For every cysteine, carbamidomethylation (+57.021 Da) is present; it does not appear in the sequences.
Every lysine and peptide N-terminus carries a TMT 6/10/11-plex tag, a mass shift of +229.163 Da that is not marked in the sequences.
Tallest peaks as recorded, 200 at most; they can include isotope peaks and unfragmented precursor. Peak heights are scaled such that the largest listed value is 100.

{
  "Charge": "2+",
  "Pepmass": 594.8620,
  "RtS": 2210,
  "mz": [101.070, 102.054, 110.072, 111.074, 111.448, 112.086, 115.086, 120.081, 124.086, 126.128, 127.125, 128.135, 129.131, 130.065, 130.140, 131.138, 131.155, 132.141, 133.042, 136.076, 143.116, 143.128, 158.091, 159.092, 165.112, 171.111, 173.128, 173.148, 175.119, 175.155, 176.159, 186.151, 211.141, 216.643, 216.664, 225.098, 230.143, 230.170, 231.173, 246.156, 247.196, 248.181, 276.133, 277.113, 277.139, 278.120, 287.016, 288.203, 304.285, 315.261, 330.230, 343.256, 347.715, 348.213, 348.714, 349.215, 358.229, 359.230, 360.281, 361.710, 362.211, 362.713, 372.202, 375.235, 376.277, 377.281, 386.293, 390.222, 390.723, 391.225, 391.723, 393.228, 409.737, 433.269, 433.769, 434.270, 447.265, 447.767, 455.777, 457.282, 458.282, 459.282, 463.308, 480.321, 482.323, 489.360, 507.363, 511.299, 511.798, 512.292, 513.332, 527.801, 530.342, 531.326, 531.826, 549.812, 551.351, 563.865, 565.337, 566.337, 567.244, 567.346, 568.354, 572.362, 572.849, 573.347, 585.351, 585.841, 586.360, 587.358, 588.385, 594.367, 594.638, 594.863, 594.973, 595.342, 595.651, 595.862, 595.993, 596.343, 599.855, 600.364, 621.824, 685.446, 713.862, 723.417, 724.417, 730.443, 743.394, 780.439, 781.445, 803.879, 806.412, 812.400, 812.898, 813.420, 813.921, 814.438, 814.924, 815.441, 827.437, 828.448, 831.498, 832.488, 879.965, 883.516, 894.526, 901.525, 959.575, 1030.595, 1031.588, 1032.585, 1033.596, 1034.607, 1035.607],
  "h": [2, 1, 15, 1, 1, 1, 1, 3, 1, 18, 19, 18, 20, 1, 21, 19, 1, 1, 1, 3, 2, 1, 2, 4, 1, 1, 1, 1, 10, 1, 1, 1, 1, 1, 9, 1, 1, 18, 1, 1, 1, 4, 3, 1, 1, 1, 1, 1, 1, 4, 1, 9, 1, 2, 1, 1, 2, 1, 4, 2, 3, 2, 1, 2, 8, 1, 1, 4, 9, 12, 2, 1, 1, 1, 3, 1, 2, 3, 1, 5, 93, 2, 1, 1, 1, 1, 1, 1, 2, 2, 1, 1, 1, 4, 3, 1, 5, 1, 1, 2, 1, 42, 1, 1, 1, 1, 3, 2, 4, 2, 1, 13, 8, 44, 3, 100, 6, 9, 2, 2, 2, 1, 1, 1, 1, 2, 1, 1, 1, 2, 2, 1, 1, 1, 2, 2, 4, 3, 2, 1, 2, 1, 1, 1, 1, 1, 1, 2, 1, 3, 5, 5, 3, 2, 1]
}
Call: QTILESIR, probability 90%
PTMs: only the fixed ones | Molecular formula: C49[13C]4H94N13[15N]O16 | Error: +1.5 ppm | Matched intensity: 28% | Cleavages seen: 7 of 7 | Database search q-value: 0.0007 | Protein's organism: Rattus norvegicus | Measured neutral mass: 1187.709 Da | Order not shown by the fragments: none
Ions assigned:
101.070,Imm-Q
102.054,Imm-E
112.086,Imm-R-17
126.128,reporter ion
127.125,reporter ion
128.135,reporter ion
129.131,reporter ion
130.140,reporter ion
131.138,reporter ion
132.141,reporter ion 13C
158.091,y1-17
175.119,y1
230.170,tag ion
231.173,tag ion 13C
288.203,y2
358.229,b1
359.230,b1 13C
375.235,y3
572.362,b3
594.863,p^2
685.446,b4
730.443,y6
831.498,y7
883.516,b6-18
901.525,b6

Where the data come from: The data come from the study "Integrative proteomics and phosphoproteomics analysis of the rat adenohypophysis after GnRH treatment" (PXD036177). The sample was sourced from Rattus norvegicus. Sample details: material: adenohypophysis; multiplexed conditions: negative control and GnRH (gonadorelin) treated. Enzymatic digestion was performed using trypsin. Measured on Q Exactive HF (HCD).